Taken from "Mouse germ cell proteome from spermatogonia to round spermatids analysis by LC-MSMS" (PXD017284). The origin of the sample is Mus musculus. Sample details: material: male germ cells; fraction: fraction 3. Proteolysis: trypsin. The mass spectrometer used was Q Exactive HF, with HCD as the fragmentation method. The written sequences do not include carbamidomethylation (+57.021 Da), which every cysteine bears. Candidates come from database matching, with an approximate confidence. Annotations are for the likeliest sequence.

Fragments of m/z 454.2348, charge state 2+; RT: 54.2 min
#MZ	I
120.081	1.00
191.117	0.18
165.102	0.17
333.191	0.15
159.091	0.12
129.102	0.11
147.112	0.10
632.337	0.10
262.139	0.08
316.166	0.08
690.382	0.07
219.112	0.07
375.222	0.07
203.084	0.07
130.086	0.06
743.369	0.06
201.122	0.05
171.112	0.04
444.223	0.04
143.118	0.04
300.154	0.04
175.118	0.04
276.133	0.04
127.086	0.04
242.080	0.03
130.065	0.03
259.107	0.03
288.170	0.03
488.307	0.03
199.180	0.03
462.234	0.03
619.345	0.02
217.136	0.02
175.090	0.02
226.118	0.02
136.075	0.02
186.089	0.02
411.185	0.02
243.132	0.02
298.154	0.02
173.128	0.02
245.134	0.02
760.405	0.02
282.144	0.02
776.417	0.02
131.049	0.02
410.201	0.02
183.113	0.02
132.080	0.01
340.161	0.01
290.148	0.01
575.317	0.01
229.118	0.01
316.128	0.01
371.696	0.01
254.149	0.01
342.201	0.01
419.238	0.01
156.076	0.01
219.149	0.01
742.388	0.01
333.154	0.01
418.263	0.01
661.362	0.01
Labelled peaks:
ion	m/z
y1	147.11
y2	333.19
y3	462.23
y4	575.32
y5	632.34
b2	276.13
b3	333.15
y1-H2O	129.10
y1-NH3	130.09
y2-NH3	316.17
y3-H2O	444.22
y6-H2O	742.39
y6-NH3	743.37
y6-H2O(2+)	371.70
b2-NH3	259.11
b3-NH3	316.13
internal GL-CO	143.12
internal GL	171.11
internal LE	243.13
internal GLE-H2O	282.14
internal GLE	300.15
imm(F)	120.08
imm(W)	159.09
Proposed peptides:
1. FQGLEWK	firm
Mods: none; Intensity explained: 60%; Cleavages seen: 5 of 6; Protein match: ATP-binding cassette sub-family B member 6 (Abcb6, Q9DC29); Protein positions: 483-489; Species: Mus musculus; Residues whose order the peaks leave open: F1-Q2
Likely co-fragmented peptide: AFAMIIDK [z=2] - b2 219.11, y2 262.14, b3 290.15, y3 375.22, y4 488.31, y5 619.35, y6 690.38